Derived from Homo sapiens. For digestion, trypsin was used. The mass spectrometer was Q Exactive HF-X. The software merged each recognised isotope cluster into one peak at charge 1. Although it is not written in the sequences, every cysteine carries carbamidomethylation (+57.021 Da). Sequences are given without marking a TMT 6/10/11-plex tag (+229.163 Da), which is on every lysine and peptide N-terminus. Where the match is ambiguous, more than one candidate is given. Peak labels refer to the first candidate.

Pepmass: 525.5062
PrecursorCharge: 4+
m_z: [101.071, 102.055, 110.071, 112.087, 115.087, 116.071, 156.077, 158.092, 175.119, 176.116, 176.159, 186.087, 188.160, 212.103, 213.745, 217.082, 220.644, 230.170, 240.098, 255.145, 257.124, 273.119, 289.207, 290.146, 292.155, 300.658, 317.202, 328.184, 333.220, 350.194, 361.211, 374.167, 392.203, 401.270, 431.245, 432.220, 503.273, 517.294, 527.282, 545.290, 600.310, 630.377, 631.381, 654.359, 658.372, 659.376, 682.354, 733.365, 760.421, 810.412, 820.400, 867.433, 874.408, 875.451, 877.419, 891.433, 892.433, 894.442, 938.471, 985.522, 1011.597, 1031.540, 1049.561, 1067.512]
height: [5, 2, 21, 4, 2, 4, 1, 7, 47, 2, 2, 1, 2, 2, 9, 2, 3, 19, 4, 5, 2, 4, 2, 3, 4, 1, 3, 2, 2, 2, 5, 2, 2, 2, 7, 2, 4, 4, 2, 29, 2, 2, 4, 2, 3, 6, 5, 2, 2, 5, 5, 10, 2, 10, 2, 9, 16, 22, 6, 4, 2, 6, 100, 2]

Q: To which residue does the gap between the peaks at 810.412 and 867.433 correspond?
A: gap=57.021; residue=glycine (G); residue mass=57.021

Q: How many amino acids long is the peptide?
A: The peptide is 16 residues long.

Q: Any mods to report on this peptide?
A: No.

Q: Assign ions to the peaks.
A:
mz,ion
255.145,y2+
392.203,y3+
361.211,b1+
545.290,b3+
682.354,b4+
810.412,b5+
867.433,b6+
938.471,b7+
1067.512,b8+
527.282,b3-H2O+
517.294,a3+
654.359,a4+
257.124,internal-QGA
101.071,imm(Q)
102.055,imm(E)
110.071,imm(H)
230.170,tag ion

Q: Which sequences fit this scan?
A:
- MPSHQGAEQQQQQHHV | 99%